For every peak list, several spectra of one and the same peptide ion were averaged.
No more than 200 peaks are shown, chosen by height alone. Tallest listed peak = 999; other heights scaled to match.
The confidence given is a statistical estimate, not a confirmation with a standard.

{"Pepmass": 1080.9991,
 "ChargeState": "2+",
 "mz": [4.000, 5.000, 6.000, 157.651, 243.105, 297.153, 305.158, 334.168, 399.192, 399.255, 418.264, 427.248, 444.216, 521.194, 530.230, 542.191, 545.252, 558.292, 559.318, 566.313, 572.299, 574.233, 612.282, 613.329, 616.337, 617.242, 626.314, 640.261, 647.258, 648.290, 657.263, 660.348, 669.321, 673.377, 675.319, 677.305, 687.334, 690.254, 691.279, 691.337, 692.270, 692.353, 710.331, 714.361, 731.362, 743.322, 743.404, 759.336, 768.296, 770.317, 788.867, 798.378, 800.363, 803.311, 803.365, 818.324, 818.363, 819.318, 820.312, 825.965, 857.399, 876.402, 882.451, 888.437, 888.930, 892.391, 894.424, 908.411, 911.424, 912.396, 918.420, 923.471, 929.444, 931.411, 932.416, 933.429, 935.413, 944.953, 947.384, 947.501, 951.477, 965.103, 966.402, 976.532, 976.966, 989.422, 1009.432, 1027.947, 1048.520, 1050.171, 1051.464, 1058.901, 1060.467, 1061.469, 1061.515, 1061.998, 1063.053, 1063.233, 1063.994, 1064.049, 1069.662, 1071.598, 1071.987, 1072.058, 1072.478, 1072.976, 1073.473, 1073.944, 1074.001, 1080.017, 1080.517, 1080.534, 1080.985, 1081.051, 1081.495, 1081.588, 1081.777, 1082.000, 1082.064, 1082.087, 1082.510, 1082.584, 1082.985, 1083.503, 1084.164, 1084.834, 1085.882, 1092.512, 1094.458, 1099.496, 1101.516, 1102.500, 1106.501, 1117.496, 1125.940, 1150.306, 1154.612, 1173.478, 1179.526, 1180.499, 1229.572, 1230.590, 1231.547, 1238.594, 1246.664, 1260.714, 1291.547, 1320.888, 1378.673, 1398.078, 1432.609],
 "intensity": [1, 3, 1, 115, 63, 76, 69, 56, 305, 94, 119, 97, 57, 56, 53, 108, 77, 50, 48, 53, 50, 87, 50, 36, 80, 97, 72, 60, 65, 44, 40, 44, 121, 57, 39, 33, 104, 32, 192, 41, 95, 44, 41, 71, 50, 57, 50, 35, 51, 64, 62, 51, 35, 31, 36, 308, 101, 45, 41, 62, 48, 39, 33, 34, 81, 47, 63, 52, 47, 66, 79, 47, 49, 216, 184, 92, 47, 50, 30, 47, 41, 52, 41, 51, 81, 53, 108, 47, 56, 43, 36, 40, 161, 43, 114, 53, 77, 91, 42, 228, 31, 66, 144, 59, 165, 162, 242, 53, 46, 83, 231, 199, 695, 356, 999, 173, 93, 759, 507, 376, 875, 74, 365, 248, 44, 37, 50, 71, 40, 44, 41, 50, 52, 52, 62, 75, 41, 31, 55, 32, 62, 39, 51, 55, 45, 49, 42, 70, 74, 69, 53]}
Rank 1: LAELMEMNQGLLQC(+57.02)MGVSH - confident, 99%
Formula: C89H149N25O29S4
Matched intensity: 42%
Residues whose order the peaks leave open: L1-L4, G16-V17, S18-H19
Fragment assignments: 243.105 y_2, 399.192 y_4, 399.255 a_4, 427.248 b_4, 530.230 y_5, 558.292 b_5, 669.321 b_6-H2O, 687.334 b_6, 690.254 y_6, 800.363 b_7-H2O, 818.324 y_7, 818.363 b_7, 819.318 y_7 isotope, 820.312 y_7 2nd isotope, 931.411 y_8, 932.416 y_8 isotope, 933.429 y_8 2nd isotope, 1060.467 b_9, 1061.469 b_9 isotope, 1071.987 precursor-H2O++, 1072.478 precursor-H2O++ isotope, 1072.976 precursor-H2O++ 2nd isotope, 1073.473 precursor-H2O++ 3rd isotope, 1080.985 precursor++, 1081.495 precursor++ isotope, 1082.000 precursor++ 2nd isotope, 1082.510 precursor++ 3rd isotope, 1099.496 b_10-H2O, 1101.516 y_10, 1117.496 b_10, 1229.572 y_11, 1230.590 b_11

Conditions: Sample from Zea mays. Spectra were acquired by CID fragmentation.